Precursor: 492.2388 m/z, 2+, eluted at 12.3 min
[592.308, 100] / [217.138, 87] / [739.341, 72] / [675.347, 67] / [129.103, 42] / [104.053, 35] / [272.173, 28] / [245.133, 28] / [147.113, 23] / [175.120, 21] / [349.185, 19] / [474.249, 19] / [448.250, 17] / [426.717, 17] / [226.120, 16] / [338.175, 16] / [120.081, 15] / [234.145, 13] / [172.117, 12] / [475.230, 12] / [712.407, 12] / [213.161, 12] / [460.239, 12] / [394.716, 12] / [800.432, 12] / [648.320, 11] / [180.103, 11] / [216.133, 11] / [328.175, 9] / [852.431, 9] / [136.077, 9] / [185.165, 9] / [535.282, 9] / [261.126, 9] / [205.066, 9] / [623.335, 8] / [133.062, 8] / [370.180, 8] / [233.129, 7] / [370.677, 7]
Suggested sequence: MLM(ox)GSVSSR (prob. 0.99)
PTMs: oxidation on M3
Elemental formula: C38H70N12O14S2
Precursor error: +5.5 ppm
Share of listed intensity explained: 64%
Cleavages seen: 7 of 8
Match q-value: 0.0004
Precursor neutral mass: 982.463 Da
Residues the ladder does not order: none
Interpreted peaks: [(592.308, "y6"), (217.138, "a2"), (739.341, "y7"), (675.347, "y7-CH4SO"), (104.053, "M immonium"), (245.133, "b2"), (175.120, "y1"), (349.185, "y3"), (448.250, "y4"), (426.717, "y8++"), (338.175, "y7-CH4SO++"), (460.239, "prec-CH4SO++"), (394.716, "y8-CH4SO++"), (852.431, "y8"), (535.282, "y5"), (261.126, "internal-LM(ox)"), (205.066, "internal-M(ox)G"), (370.180, "y7++")]

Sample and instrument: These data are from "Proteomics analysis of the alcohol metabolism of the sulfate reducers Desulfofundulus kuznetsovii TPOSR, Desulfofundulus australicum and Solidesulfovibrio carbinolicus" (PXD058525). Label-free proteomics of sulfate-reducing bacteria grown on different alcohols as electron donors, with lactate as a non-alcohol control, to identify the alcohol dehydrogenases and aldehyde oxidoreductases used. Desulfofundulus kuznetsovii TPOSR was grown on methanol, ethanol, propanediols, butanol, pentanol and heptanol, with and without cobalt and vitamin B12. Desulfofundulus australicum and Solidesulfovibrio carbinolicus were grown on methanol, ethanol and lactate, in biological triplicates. Conditions of this sample: material: cells; genotype: wild type; treatment: electron donor: methanol; dose: 20 mM; medium: sulfate basal medium with cobalt and vitamin B12; time: mid-exponential phase. The sample was digested using trypsin. Note that the data were acquired on Orbitrap Exploris 480 with HCD fragmentation.